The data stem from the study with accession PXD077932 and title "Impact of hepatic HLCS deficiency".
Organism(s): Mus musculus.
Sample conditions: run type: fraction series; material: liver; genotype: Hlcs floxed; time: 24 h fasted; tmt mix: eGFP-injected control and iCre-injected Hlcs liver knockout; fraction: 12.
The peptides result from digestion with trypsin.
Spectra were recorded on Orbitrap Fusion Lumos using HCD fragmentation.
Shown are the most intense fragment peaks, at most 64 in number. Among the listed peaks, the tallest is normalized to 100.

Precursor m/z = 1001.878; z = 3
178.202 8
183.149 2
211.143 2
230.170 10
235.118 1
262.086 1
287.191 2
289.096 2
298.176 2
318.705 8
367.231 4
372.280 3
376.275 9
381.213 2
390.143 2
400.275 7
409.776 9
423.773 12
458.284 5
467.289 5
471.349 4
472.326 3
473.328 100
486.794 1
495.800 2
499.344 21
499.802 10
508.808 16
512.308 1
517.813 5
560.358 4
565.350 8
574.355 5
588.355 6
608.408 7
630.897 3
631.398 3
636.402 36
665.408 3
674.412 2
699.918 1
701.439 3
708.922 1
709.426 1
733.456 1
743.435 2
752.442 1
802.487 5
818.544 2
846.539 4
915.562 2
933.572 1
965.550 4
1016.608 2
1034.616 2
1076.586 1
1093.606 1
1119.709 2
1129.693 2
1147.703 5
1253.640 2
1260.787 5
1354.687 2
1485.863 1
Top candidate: [TMT6plex]-GLVHPLSTLISSSQTC[Carbamidomethyl]QYTLDPK[TMT6plex] - 99%
Calculated mass: 3002.6153 Da
Explained intensity: 89%
Organism: Mus musculus
Identified fragments:
- 183.149: internal-PL-CO
- 211.143: internal-PL
- 230.170: tag ion
- 235.118: internal-HP
- 262.086: internal-TC[Carbamidomethyl]
- 287.191: b1
- 289.096: internal-C[Carbamidomethyl]Q
- 298.176: internal-PLS
- 318.705: b4^2
- 367.231: b5^2
- 372.280: a2
- 376.275: y1
- 390.143: internal-QTC[Carbamidomethyl]
- 400.275: b2
- 423.773: b6^2
- 458.284: b7-H2O^2
- 467.289: b7^2
- 471.349: a3
- 473.328: y2
- 499.344: b3
- 508.808: b8-H2O^2
- 512.308: internal-PLSTL
- 517.813: b8^2
- 565.350: b9-H2O^2
- 574.355: b9^2
- 588.355: y3
- 608.408: a4
- 630.897: b10^2
- 631.398: b10^2+i
- 636.402: b4
- 665.408: b11-H2O^2
- 674.412: b11^2
- 701.439: y4
- 708.922: b12-H2O^2
- 709.426: b12-H2O^2+i
- 733.456: b5
- 752.442: b13-H2O^2
- 802.487: y5
- 818.544: a6
- 846.539: b6
- 915.562: b7-H2O
- 933.572: b7
- 965.550: y6
- 1016.608: b8-H2O
- 1034.616: b8
- 1076.586: y7-NH3
- 1093.606: y7
- 1119.709: a9
- 1129.693: b9-H2O
- 1147.703: b9
- 1253.640: y8
- 1260.787: b10
- 1354.687: y9